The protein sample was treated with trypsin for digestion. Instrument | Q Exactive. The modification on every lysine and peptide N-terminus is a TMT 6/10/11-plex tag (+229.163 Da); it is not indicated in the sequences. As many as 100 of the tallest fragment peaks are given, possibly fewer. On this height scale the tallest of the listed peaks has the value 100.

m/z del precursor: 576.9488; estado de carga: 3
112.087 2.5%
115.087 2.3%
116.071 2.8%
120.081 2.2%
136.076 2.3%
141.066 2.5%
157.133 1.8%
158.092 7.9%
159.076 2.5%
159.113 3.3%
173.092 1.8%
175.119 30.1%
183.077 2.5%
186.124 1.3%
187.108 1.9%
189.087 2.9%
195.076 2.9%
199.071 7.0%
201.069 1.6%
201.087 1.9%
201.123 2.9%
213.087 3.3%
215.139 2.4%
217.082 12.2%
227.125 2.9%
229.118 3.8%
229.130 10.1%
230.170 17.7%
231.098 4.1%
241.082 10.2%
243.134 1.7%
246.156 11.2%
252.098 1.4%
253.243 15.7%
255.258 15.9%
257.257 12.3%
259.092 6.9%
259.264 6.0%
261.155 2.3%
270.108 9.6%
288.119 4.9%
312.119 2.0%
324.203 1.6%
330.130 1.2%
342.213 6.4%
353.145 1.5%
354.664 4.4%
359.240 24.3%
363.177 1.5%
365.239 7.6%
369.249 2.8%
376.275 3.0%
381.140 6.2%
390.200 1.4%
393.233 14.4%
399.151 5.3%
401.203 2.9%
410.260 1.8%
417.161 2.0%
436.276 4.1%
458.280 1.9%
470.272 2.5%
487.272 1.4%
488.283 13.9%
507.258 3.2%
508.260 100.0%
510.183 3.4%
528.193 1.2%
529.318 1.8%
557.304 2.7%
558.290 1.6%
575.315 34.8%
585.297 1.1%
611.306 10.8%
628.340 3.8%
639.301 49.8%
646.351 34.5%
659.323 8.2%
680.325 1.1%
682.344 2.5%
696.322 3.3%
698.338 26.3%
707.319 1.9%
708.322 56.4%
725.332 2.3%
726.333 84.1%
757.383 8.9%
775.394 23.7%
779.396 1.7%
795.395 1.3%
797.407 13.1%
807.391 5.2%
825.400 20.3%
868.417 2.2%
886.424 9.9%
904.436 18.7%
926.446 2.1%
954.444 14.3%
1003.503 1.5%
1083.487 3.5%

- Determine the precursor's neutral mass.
  The expression (m/z − 1.00728) × 3 evaluates to 1727.825 Da.

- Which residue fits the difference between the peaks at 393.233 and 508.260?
  Observed 115.027, residue mass 115.027, matched to aspartate (D).

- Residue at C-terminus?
  Arginine (R).

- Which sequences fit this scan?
  YDMSVEEASELAR
Certainty: 0.99
Runners-up: none close

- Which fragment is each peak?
  imm. R-NH3 = 112.087 | imm. Y = 136.076 | int(AS-H2O) = 141.066 | y(1)-NH3 = 158.092 | int(AS) = 159.076 | int(SV-CO) = 159.113 | int(EA-CO) = 173.092 | y(1) = 175.119 | int(EA-H2O) = 183.077 | int(SV) = 187.108 | int(SE-CO) = 189.087 | int(SE-H2O) = 199.071 | int(EA) = 201.087 | int(VE-CO) = 201.123 | int(EL-CO) = 215.139 | int(SE) = 217.082 | int(VE) = 229.118 | y(2)-NH3 = 229.130 | tag ion = 230.170 | int(EE-CO) = 231.098 | int(EE-H2O) = 241.082 | int(EL) = 243.134 | y(2) = 246.156 | int(EE) = 259.092 | int(EAS-H2O) = 270.108 | int(EAS) = 288.119 | int(EEA-H2O) = 312.119 | int(EEA) = 330.130 | y(3)-NH3 = 342.213 | y(3) = 359.240 | a(1) = 365.239 | b(1) = 393.233 | int(ASEL) = 401.203 | int(EEAS) = 417.161 | y(4)-H2O = 470.272 | y(4) = 488.283 | b(2) = 508.260 | y(5)-H2O = 557.304 | y(5)-NH3 = 558.290 | y(5) = 575.315 | a(3) = 611.306 | y(6)-H2O = 628.340 | b(3) = 639.301 | y(6) = 646.351 | a(4) = 698.338 | b(4)-H2O = 708.322 | b(4) = 726.333 | y(7)-H2O = 757.383 | y(7) = 775.394 | a(5) = 797.407 | b(5)-H2O = 807.391 | b(5) = 825.400 | y(8)-H2O = 886.424 | y(8) = 904.436 | a(6) = 926.446 | b(6) = 954.444 | y(9) = 1003.503 | b(7) = 1083.487